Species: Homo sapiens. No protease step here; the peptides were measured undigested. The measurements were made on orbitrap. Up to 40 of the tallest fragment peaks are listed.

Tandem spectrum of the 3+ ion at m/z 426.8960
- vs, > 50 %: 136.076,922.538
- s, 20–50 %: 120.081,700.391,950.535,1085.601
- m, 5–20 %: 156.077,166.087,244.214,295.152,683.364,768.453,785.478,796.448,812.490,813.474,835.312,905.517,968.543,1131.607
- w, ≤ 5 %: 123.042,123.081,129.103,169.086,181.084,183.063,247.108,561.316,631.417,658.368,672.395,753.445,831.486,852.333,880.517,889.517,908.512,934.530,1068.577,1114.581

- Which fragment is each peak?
  166.087 y1 +F
700.391 b5
813.474 b6 +L
950.535 b7 +H
683.364 b5-NH3
796.448 b6-NH3
247.108 a2
672.395 a5
785.478 a6
922.538 a7
120.081 F immonium
136.076 Y immonium

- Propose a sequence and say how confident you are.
  [-17.0265]-QYLRRLHYF - 0.98

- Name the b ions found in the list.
  b5, b6 and b7.

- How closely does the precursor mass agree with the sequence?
  The calculated value is m/z 426.8963, and the resulting error is -0.6 ppm.

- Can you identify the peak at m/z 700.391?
  The annotation at m/z 700.391 is b5, which stands for the first 5 residues (QYLRR), charge 1+.

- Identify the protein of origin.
  Ras GTPase-activating-like protein IQGAP3 (IQGAP3, Q86VI3), residues 809 to 817.